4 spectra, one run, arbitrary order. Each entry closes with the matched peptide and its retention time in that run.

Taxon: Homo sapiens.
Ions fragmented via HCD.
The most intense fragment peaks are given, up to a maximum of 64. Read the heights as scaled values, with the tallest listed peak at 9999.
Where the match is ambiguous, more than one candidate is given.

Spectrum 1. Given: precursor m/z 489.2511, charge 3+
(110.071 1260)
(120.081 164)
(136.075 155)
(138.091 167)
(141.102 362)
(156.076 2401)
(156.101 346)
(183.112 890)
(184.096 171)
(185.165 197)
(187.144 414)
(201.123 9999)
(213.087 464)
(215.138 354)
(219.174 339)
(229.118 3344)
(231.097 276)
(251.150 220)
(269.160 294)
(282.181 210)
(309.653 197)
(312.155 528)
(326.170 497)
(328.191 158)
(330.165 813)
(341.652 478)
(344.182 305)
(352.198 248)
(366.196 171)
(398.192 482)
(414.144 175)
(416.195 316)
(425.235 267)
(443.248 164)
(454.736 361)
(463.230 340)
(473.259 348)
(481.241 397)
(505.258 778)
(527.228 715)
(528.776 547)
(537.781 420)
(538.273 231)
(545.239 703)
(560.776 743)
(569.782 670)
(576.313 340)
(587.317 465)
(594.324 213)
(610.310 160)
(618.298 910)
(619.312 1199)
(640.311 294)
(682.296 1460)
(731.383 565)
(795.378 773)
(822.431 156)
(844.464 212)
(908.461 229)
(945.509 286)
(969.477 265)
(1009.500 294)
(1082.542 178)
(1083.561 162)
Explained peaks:
y1 156.076
y2 269.160
y3 416.195
y4 545.239
y5 682.296
y5²⁺ 341.652
y6 795.378
y6²⁺ 398.192
y7 908.461
y7²⁺ 454.736
y8 1009.500
y8²⁺ 505.258
y9²⁺ 569.782
y10²⁺ 619.312
b2 229.118
b3 328.191
y2-H2O 251.150
y3-CH4SO 352.198
y4-CH4SO 481.241
y4-H2O 527.228
y5-CH4SO 618.298
y5-CH4SO²⁺ 309.653
y6-CH4SO 731.383
y6-CH4SO²⁺ 366.196
y7-CH4SO 844.464
y8-CH4SO 945.509
y8-CH4SO²⁺ 473.259
y9-CH4SO²⁺ 537.781
y9-H2O²⁺ 560.776
y10-CH4SO²⁺ 587.317
y10-H2O²⁺ 610.310
a2 201.123
internal TL-CO 187.144
internal ET-H2O 213.087
internal TL 215.138
internal ET 231.097
internal VET-H2O 312.155
internal ETL-H2O 326.170
internal VET 330.165
internal ETL 344.182
internal HEM[Oxidation] 414.144
internal LVET 443.248
immonium H 110.071
Proposed sequence: DLVETLLHEM[Oxidation]IH
Assignment confidence: 99%
Other possibilities: none
RT: 63.2 min

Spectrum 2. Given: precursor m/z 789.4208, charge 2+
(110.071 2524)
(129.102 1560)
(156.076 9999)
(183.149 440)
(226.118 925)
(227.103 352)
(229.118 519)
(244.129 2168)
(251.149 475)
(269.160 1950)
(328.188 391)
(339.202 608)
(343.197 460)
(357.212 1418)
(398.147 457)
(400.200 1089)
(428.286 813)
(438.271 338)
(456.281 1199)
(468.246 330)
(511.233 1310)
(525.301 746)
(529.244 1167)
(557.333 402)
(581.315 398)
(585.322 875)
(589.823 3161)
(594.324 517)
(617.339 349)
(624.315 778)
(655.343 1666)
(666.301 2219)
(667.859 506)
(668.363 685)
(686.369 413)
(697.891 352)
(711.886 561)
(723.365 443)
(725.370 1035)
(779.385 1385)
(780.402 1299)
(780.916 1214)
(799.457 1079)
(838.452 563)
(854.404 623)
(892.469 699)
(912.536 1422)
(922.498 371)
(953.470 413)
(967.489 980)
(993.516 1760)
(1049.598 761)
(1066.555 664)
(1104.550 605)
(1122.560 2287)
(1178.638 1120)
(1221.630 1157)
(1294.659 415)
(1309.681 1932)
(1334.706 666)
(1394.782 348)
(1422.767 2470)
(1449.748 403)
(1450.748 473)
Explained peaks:
y1 156.076
y2 269.160
y3 400.200
y4 529.244
y5 666.301
y6 779.385
y7 892.469
y8 993.516
y9 1122.560
y10 1221.630
y11 1334.706
y11²⁺ 667.859
y12 1449.748
y12²⁺ 725.370
b2 244.129
b3 357.212
b4 456.281
b5 585.322
b6 686.369
b7 799.457
b8 912.536
b9 1049.598
b9²⁺ 525.301
b10 1178.638
b10²⁺ 589.823
b11 1309.681
b11²⁺ 655.343
b12 1422.767
b12²⁺ 711.886
y2-H2O 251.149
y4-H2O 511.233
y9-H2O 1104.550
b2-H2O 226.118
b2-NH3 227.103
b3-H2O 339.202
b4-H2O 438.271
b6-H2O 668.363
b10-NH3²⁺ 581.315
a4 428.286
internal DL 229.118
internal DLV 328.188
internal HEM 398.147
immonium H 110.071
y12 isotope 1450.748
Proposed sequence: KDLVETLLHEMIH
Assignment confidence: 99%
Other possibilities: none
RT: 63.3 min

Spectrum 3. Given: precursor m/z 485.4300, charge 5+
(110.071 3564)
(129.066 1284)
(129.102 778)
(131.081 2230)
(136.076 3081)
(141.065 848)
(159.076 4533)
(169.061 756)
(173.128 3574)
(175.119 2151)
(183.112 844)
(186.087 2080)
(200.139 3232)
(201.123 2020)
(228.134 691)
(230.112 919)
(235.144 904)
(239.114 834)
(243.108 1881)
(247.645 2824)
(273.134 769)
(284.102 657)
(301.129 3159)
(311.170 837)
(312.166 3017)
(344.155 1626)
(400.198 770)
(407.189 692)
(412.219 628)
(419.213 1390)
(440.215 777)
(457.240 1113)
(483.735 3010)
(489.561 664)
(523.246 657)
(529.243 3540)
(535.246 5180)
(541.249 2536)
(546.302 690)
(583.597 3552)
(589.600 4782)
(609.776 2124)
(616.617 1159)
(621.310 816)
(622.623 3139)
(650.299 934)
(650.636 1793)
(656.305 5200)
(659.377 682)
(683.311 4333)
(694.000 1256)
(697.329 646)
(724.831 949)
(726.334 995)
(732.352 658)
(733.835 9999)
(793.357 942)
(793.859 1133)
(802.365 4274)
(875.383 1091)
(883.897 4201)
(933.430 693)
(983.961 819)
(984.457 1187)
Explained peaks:
y1 175.119
y3²⁺ 247.645
y4²⁺ 312.166
y6²⁺ 419.213
y7²⁺ 483.735
y8²⁺ 541.249
y9²⁺ 609.776
y10²⁺ 683.311
y11²⁺ 733.835
y11³⁺ 489.561
y12²⁺ 802.365
y12³⁺ 535.246
y13²⁺ 883.897
y13³⁺ 589.600
y14²⁺ 933.430
y14³⁺ 622.623
y15²⁺ 983.961
y15³⁺ 656.305
y16³⁺ 694.000
b2 159.076
b3 230.112
b4 344.155
b5 457.240
b14²⁺ 793.859
y11-H2O²⁺ 724.831
y12-H2O²⁺ 793.357
y13-NH3²⁺ 875.383
b2-H2O 141.065
b5-NH3 440.215
a2 131.081
internal GA 129.066
internal TV-CO 173.128
internal TV-H2O 183.112
internal AN 186.087
internal NI-CO 200.139
internal TV 201.123
internal NI 228.134
internal HT 239.114
internal GAN 243.108
internal YH-CO 273.134
internal YH 301.129
internal VYH 400.198
immonium H 110.071
immonium Y 136.076
y15²⁺ isotope 984.457
Proposed sequence: TGANITVYHTFHDEVDEYRR
Assignment confidence: 90%
Other possibilities: none
RT: 45.2 min

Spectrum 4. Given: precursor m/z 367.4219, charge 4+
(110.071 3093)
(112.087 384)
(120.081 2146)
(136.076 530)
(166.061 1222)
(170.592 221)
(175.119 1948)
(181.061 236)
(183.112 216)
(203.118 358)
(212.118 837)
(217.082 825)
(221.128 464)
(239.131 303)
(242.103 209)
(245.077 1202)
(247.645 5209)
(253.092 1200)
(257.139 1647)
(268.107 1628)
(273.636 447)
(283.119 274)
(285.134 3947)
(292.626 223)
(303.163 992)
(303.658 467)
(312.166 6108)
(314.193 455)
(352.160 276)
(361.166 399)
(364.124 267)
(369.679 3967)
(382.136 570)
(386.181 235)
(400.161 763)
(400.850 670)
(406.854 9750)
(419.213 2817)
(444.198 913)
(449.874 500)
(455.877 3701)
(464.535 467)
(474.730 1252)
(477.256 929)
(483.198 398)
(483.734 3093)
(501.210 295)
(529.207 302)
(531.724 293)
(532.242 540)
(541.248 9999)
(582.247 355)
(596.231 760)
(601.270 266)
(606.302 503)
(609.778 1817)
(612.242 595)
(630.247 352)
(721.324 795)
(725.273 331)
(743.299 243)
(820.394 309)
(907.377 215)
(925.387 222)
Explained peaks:
y1 175.119
y3²⁺ 247.645
y4²⁺ 312.166
y5²⁺ 369.679
y6²⁺ 419.213
y7²⁺ 483.734
y8²⁺ 541.248
y8³⁺ 361.166
y9²⁺ 609.778
y9³⁺ 406.854
y10³⁺ 455.877
b3 386.181
b4 501.210
b5 630.247
y2-NH3 314.193
y3-NH3 477.256
y3-NH3²⁺ 239.131
y4-NH3 606.302
y4-H2O²⁺ 303.163
y5-NH3 721.324
y6-NH3 820.394
y7-H2O²⁺ 474.730
y8-H2O²⁺ 532.242
y9-NH3²⁺ 601.270
b4-H2O 483.198
b4-H2O²⁺ 242.103
b5-H2O 612.242
a2 221.128
internal DE-CO 217.082
internal DE 245.077
internal HD 253.092
internal FH-CO 257.139
internal FH 285.134
internal HDE-H2O 364.124
internal HDE 382.136
internal FHD 400.161
internal FHDE 529.207
immonium H 110.071
immonium R-NH3 112.087
immonium F 120.081
immonium Y 136.076
Proposed sequence: TFHDEVDEYRR
Assignment confidence: 99%
Other possibilities: none
RT: 33.1 min